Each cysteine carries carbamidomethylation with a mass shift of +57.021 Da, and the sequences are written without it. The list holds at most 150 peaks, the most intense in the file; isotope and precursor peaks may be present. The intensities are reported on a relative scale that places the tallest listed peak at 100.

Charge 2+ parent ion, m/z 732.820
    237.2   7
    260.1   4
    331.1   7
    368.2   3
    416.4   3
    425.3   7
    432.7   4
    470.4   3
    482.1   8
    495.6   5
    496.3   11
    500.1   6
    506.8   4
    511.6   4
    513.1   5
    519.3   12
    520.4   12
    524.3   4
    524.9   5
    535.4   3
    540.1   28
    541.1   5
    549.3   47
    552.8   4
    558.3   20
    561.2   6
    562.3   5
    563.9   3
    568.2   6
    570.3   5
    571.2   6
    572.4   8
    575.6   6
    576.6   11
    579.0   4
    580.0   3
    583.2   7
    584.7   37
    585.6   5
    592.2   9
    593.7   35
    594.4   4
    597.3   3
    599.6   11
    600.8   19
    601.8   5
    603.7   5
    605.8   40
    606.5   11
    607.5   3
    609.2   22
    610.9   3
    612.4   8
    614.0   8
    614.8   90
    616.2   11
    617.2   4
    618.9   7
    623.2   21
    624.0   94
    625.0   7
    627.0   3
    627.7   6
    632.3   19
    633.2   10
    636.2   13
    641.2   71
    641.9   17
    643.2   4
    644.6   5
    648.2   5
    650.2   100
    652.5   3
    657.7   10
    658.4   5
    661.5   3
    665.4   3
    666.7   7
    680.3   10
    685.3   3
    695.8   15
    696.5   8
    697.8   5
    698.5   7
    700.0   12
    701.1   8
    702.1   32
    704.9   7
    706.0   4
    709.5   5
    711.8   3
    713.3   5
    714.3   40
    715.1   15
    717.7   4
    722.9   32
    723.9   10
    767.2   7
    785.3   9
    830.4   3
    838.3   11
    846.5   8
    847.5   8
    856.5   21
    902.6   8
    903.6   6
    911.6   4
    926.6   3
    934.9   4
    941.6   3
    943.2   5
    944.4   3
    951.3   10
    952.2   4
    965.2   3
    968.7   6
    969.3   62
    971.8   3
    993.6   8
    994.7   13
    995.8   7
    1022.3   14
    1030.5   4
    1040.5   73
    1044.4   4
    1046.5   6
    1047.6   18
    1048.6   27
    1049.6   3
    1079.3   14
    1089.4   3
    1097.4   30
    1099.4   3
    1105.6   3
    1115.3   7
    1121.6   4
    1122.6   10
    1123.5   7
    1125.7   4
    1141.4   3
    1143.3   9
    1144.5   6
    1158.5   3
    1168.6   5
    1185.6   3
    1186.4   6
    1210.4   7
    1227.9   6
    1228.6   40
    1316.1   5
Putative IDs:
- EDMHNASALAGMAF	98%
Modifications: none
Backbone bonds with an ion: 8 of 13
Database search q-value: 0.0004
Protein: Iron-containing alcohol dehydrogenase (FXB42_01820, A0A5D0WWM4)
Position in protein: 240-253
Protein's organism: Acetobacterium wieringae
Neutral mass: 1463.625 Da
Order not fixed by the main ion series: E1-H4, N5-S7
Marked peaks: 237.2 -> y2, 368.2 -> y3, 425.3 -> y4, 496.3 -> y5, 513.1 -> b4, 785.3 -> b7, 856.5 -> b8, 969.3 -> b9, 1040.5 -> b10, 1097.4 -> b11, 549.3 -> b11++, 1228.6 -> b12, 614.8 -> b12++, 650.2 -> b13++, 609.2 -> b5-H2O or y6, 680.3 -> y7 or b6-H2O, 838.3 -> y9 or b8-H2O

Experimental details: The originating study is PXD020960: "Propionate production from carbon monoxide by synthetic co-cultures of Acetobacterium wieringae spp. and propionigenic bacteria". The study's record names Acetobacterium wieringae and Anaerotignum neopropionicum DSM 3847. The sample: strain: Acetobacterium wieringae strain JM + Anaerotignum neopropionicum DSM 3847; material: cell pellet; treatment: carbon monoxide with 20 mM acetate; medium: basal medium with 1 mM formate, 0.1 g/L yeast extract, 20 mM acetate, CO/N2/CO2 (50:30:20) headspace; time: day 15; extract: SDS lysate, in-gel trypsin digest; fraction: gel slice 2. Digestion protease: trypsin. Mass spectrometer: LTQ Orbitrap. Fragmentation method: CID. Fragments were measured at unit resolution, so match them within 0.5 m/z.